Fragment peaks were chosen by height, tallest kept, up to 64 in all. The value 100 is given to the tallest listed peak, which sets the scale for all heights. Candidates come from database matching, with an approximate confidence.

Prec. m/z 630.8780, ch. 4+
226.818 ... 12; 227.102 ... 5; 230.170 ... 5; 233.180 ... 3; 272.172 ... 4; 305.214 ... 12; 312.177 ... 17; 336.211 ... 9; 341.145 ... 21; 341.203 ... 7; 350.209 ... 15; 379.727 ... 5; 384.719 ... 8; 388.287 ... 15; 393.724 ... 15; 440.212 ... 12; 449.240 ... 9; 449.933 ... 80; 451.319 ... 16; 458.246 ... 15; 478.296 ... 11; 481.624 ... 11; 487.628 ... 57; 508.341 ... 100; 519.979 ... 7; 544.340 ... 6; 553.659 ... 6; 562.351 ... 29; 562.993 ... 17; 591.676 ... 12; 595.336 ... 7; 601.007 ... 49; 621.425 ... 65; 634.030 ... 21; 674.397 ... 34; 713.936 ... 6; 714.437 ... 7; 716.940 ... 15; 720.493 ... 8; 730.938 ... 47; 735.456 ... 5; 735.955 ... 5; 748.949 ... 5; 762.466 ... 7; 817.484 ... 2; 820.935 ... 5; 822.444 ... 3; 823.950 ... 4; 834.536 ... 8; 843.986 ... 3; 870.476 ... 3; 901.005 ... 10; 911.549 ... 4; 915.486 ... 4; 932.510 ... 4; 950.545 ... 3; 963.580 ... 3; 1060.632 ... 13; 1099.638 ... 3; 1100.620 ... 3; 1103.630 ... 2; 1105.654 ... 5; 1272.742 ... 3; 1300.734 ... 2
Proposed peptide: [+304.2071]-GISHSEK[+304.2071]LPENVIGK[+304.2071]
P(correct): 0.99
Mods: a TMTpro tag on the N-terminus, a TMTpro tag on K7 and a TMTpro tag on K15; Formula: C94[13C]21H193N23[15N]6O32; Calculated mass: 2519.4893 Da; Error: -2.5 ppm; Bonds covered: 12 of 14; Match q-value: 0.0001; Organism: Bdellovibrio bacteriovorus; Residues whose order the peaks leave open: G1-S3
Matched peaks: [(227.102, "int. PE"), (305.214, "intact tag"), (341.145, "int. PEN"), (341.203, "b4-H2O++"), (350.209, "b4++"), (384.719, "b5-H2O++"), (393.724, "b5++"), (440.212, "int. PENV"), (449.240, "b6-H2O++"), (449.933, "b7+++"), (451.319, "y1"), (458.246, "b6++"), (487.628, "b8+++"), (508.341, "y2"), (519.979, "b9+++"), (544.340, "b3-H2O"), (562.351, "b3"), (562.993, "b10+++"), (601.007, "b11+++"), (621.425, "y3"), (634.030, "b12+++"), (674.397, "b7++"), (720.493, "y4"), (730.938, "b8++"), (762.466, "int. SEK[+304.2071]L"), (834.536, "y5"), (843.986, "b10++"), (901.005, "b11++"), (911.549, "y11++"), (915.486, "b6"), (950.545, "b12++"), (963.580, "y6"), (1060.632, "y7")]

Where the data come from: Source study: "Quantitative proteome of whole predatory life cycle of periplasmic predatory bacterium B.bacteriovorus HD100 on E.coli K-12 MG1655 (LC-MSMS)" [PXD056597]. The sample was taken from Bdellovibrio bacteriovorus HD100. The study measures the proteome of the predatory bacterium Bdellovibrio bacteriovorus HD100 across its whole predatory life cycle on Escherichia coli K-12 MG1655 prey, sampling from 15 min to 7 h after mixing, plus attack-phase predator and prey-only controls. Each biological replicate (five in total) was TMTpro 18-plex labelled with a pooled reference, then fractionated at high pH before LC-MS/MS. Experimental condition: strain: HD100 and K-12 MG1655; material: cell pellet; genotype: wild type; medium: Ca/HEPES buffer. Proteolysis was carried out with trypsin. Instrument of acquisition: Orbitrap Fusion Lumos.